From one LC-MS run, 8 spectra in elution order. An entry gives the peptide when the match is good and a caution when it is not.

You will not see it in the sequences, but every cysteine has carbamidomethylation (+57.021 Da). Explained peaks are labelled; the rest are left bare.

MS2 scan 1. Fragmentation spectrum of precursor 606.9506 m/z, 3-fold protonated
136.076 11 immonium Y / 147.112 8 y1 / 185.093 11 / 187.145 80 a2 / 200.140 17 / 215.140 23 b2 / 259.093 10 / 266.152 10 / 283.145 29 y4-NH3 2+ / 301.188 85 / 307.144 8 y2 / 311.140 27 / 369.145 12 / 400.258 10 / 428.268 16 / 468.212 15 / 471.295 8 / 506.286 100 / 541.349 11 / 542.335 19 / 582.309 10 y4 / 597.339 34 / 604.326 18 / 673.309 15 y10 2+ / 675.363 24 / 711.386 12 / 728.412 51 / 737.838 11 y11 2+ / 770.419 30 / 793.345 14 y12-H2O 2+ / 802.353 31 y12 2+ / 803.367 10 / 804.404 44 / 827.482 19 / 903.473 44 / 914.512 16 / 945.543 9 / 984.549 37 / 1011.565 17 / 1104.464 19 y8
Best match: TLEELQDEYDFKCK selected as M+1
Conf.: firm
Other candidates: none found
Bond coverage: 7 of 13
Source protein: Signal transducer and activator of transcription 1 (Stat1, P42225)
Observed mass: 1817.830 Da (M+1 peak)

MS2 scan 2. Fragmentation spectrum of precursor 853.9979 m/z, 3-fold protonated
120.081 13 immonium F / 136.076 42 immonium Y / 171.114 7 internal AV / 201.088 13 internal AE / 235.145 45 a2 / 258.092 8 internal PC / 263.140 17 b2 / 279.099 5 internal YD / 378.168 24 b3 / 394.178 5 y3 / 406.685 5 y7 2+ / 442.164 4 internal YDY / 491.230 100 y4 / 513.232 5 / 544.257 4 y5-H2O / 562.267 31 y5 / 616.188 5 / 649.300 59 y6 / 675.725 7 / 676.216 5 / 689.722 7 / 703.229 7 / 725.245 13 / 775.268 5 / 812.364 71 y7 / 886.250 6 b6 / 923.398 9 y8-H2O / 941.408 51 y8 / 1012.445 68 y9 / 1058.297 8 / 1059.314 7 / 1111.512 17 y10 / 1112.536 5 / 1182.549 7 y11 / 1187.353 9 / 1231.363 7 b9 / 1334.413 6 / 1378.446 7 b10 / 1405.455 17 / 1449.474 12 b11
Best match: VYDYYETDEFAVAEYSAPCSK, carrying an iron(III) ion in place of three protons (+52.911 Da) at an undetermined site
Conf.: good
Other candidates: none found
Source protein: Alpha-2-macroglobulin (A2M, Q7SIH1)
Observed mass: 2558.972 Da

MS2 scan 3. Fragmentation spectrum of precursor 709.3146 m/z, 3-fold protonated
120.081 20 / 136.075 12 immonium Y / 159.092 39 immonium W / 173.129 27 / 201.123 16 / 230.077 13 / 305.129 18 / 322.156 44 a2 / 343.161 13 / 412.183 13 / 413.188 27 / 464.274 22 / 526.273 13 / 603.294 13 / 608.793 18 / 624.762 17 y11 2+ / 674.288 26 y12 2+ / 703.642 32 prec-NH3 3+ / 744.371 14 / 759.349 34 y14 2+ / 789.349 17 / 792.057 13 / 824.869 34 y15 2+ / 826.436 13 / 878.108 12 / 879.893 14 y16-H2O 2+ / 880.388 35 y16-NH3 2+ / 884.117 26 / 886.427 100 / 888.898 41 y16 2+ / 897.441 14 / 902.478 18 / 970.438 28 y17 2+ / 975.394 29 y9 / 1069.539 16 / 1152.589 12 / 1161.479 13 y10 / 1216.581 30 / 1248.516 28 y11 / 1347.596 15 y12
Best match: WYQMGIVSWGEGCD[-18.0106]RDGK
Conf.: speculative
Other candidates: WYQMGIVSWGEGCDRD[-18.0106]GK (speculative)
The peaks do not settle the modification site.
Observed mass: 2124.922 Da

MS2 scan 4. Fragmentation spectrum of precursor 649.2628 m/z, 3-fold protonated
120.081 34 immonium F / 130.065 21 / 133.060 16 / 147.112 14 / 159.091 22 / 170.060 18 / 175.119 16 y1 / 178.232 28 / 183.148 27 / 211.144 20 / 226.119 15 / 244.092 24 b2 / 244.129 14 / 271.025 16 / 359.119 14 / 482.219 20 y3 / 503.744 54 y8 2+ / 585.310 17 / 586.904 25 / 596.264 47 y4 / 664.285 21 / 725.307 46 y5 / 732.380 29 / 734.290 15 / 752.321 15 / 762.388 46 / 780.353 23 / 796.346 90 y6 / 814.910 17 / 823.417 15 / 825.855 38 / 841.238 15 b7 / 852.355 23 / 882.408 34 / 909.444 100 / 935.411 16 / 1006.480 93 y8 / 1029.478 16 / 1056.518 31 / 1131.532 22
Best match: DQDFNPAVPLAENFCR plus an iron(III) ion in place of three protons (+52.911 Da), site not determined
Conf.: good
Other candidates: none found
Source protein: Prothrombin (F2, P00735)
Observed mass: 1944.767 Da

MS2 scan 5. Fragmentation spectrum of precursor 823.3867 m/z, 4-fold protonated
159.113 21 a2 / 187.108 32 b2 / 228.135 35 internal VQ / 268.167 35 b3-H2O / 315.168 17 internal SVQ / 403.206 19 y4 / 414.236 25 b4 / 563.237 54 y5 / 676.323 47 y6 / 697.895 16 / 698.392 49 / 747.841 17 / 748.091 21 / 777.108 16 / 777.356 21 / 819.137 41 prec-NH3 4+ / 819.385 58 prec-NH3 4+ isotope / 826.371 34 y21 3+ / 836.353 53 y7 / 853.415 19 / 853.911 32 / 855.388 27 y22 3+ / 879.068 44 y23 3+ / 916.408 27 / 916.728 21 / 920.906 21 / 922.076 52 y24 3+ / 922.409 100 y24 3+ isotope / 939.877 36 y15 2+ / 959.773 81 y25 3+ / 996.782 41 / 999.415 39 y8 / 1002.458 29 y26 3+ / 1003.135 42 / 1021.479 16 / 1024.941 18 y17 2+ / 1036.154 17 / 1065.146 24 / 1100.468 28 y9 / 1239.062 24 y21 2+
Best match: VSVQLEASPAFLAVPEKEQETYCICGNGR plus a calcium ion in place of two protons (+37.947 Da), site not determined
Conf.: good
Other candidates: none found
Source protein: Alpha-2-macroglobulin (A2M, Q7SIH1)
Observed mass: 3289.518 Da

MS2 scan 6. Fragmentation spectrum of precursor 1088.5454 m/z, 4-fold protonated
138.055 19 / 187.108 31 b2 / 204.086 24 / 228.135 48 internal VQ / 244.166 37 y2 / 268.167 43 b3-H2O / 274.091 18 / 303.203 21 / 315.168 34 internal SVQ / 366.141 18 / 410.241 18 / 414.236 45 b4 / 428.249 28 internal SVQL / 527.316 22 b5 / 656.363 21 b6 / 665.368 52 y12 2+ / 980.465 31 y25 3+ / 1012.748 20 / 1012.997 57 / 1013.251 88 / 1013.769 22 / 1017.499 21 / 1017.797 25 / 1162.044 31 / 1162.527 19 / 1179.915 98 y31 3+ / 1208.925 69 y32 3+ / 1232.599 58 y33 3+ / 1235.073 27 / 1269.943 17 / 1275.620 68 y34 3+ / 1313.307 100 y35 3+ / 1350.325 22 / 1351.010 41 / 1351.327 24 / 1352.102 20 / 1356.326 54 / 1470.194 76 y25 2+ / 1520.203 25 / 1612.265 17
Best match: VSVQLEASPAFLAVPEKEQETYCICGN[+0.9840]GRQTVSWAVTPK
Conf.: tentative
Other candidates: none found
Observed mass: 4350.152 Da

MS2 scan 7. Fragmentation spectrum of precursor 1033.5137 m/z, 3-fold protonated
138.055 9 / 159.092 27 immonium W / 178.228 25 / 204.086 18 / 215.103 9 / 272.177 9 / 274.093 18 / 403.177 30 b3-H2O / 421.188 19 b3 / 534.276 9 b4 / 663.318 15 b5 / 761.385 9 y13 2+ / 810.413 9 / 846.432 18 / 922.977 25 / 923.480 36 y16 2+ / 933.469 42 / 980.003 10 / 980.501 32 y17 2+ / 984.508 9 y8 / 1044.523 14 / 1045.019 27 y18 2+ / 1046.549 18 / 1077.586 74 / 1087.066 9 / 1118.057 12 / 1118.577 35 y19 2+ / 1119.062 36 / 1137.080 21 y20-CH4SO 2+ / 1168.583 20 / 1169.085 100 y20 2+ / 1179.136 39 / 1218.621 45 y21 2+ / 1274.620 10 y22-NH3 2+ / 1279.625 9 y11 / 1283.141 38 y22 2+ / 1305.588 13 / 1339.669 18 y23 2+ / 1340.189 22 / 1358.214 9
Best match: FSWIEVTFENPQVQ[+0.9840]IHASPEHVVM[+15.9949]TR
Conf.: tentative
Other candidates: FSWIEVTFENPQ[+0.9840]VQIHASPEHVVM[+15.9949]TR (speculative); FSWIEVTFEN[+0.9840]PQVQIHASPEHVVM[+15.9949]TR (speculative)
The peaks do not settle the modification site.
Source protein: Inter-alpha-trypsin inhibitor heavy chain H4 (ITIH4, Q3T052)
Observed mass: 3097.519 Da

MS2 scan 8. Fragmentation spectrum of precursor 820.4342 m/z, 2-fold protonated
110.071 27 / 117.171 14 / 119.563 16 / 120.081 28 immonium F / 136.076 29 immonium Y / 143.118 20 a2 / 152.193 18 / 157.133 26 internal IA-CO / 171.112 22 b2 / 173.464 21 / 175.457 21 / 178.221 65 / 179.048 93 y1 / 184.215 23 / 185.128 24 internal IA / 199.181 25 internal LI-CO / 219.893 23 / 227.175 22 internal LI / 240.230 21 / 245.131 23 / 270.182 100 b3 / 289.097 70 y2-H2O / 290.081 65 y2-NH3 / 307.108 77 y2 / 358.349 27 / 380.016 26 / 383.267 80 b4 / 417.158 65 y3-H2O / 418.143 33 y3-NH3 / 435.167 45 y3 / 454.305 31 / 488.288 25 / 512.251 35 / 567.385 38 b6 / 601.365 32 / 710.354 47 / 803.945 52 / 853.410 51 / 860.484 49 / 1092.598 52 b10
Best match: GLVLIAFSQYLQQC
Conf.: firm
Other candidates: none found
Bond coverage: 8 of 13
Source protein: Albumin (ALB, P02769)
Observed mass: 1638.854 Da

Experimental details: Sample organism: Mus musculus. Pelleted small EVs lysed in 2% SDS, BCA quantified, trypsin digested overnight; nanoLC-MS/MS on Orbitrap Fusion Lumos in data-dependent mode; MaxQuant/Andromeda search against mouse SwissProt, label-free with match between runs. Conditions of this sample: strain: MIN6; material: small extracellular vesicles from beta cells; treatment: pro-inflammatory cytokines. The digestion used trypsin. MS instrument: Orbitrap Fusion Lumos | fragmentation: HCD.